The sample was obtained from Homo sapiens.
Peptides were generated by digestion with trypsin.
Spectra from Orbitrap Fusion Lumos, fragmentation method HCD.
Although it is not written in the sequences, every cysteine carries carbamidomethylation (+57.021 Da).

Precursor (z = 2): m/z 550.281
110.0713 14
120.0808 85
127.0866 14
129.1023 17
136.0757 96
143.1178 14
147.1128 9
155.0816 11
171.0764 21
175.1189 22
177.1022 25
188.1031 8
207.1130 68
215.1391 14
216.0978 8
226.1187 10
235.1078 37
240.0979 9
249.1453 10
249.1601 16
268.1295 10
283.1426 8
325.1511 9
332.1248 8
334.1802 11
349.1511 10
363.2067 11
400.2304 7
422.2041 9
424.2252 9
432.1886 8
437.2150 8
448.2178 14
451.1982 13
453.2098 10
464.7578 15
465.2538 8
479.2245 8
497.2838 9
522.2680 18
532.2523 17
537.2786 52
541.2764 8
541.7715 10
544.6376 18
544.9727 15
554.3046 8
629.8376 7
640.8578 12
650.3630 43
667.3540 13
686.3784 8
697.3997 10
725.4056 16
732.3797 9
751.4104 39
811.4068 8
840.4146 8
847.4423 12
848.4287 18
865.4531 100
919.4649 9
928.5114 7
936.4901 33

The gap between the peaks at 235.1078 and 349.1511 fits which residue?
That is a gap of 114.0433, so it matches asparagine (N) (residue mass 114.0429).

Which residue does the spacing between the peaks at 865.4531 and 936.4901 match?
That is a gap of 71.0370, so it matches alanine (A) (residue mass 71.0371).

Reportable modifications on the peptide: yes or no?
No reportable modification.

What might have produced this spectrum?
YANTINTFR (99%)

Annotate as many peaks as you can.
  120.0808 immonium F
  136.0757 immonium Y
  175.1189 y1
  188.1031 int NT-28
  207.1130 a2
  215.1391 int TI
  216.0978 int NT
  235.1078 b2
  332.1248 b3-17
  349.1511 b3
  424.2252 y7-18^2
  432.1886 b4-18
  537.2786 y4
  541.2764 precursor-18^2
  541.7715 precursor-17^2
  650.3630 y5
  751.4104 y6
  847.4423 y7-18
  848.4287 y7-17
  865.4531 y7
  919.4649 y8-17
  936.4901 y8

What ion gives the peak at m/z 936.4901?
The peak at m/z 936.4901 is y8: the last 8 residues (ANTINTFR), charge 1+.

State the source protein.
EGF-containing fibulin-like extracellular matrix protein 1 (EFEMP1, Q12805), residues 419 to 427.

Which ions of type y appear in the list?
y1, y4, y5, y6, y7 and y8.